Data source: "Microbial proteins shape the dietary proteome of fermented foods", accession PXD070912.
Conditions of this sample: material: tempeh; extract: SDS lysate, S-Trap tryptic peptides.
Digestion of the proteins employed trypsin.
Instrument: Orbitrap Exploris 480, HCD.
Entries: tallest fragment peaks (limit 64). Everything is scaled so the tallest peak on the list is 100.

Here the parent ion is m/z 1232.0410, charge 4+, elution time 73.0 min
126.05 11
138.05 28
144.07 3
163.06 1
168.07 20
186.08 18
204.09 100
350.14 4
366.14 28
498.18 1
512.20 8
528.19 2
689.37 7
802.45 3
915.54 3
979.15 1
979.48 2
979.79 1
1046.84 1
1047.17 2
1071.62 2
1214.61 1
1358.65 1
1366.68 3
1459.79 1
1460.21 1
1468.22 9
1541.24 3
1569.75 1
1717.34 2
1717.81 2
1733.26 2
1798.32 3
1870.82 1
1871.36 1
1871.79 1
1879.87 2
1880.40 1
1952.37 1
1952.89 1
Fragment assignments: -
Best candidate: no reliable match
Measured neutral mass: 4924.135 Da